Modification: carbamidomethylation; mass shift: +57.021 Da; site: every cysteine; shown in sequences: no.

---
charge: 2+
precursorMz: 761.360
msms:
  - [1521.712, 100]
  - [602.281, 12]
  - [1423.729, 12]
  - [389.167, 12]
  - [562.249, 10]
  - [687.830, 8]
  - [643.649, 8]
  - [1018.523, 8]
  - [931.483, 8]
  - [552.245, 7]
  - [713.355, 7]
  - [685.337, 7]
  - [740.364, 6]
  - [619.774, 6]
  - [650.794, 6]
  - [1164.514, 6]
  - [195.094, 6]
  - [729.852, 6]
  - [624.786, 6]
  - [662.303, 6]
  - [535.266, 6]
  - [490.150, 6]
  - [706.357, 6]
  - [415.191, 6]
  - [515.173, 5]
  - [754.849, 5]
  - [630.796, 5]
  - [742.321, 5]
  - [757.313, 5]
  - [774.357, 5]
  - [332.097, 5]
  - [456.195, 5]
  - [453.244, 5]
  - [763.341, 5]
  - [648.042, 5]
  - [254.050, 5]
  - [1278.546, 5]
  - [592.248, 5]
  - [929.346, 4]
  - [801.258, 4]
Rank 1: FGANDSSLKDENPK 0.65 / anything else 0.35
Fragment ions:
| m/z | ion |
|---|---|
| 1521.712 | precursor |
| 602.281 | y5 |
| 687.830 | y13^2 |
| 713.355 | y6-NH3 |
| 650.794 | y12-NH3^2 |
| 1164.514 | b11 |
| 774.357 | b8-H2O |
| 1278.546 | b12 |

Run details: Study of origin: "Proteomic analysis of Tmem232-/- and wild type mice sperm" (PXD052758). The biological material was derived from Mus musculus. The sample: material: sperm from caudal epididymis; time: 8 weeks old; multiplexed genotypes: Tmem232 knockout and wild type. The enzyme used for digestion was trypsin. Data were collected on timsTOF Pro. Charge deconvolution was applied to those fragments whose charge was readable.